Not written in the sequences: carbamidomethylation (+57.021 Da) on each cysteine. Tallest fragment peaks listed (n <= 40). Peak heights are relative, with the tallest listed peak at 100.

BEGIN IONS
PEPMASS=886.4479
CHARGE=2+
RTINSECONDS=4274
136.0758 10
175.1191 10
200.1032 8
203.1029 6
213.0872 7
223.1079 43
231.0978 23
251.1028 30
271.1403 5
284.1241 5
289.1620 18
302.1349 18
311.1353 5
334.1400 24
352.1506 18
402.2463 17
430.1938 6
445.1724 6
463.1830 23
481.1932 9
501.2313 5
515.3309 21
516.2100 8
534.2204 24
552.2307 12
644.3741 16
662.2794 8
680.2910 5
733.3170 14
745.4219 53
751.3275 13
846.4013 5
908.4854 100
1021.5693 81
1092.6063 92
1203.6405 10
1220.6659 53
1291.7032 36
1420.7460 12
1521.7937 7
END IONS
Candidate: SYTEAQALYTELLNR - confident
Molecular formula: C78H122N20O27; Calculated mass: 1770.8788 Da; Error: +1.4 ppm; Share of listed intensity explained: 97%; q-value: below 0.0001; Measured neutral mass: 1770.881 Da; Residues whose order the peaks leave open: S1-Y2
Peak annotations: 136.0758 Y immonium, 175.1191 y1, 200.1032 internal AQ, 203.1029 internal TE-CO, 213.0872 internal TE-H2O, 223.1079 a2, 231.0978 internal TE, 251.1028 b2, 271.1403 internal AQA, 284.1241 internal TEA-H2O, 289.1620 y2, 302.1349 internal TEA, 334.1400 b3-H2O, 352.1506 b3, 402.2463 y3, 430.1938 internal TEAQ, 463.1830 b4-H2O, 481.1932 b4, 515.3309 y4, 534.2204 b5-H2O, 552.2307 b5, 644.3741 y5, 662.2794 b6-H2O, 680.2910 b6, 733.3170 b7-H2O, 745.4219 y6, 751.3275 b7, 846.4013 b8-H2O, 908.4854 y7, 1021.5693 y8, 1092.6063 y9, 1203.6405 y10-NH3, 1220.6659 y10, 1291.7032 y11, 1420.7460 y12, 1521.7937 y13

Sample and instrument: Species in the dataset: Sulfurospirillum multivorans and Sulfurospirillum cavolei NBRC 109482. Sample conditions: material: cells; extract: crude extract, short SDS gel cleanup. The peptides result from digestion with trypsin. MS/MS on Orbitrap Fusion, fragmentation by HCD.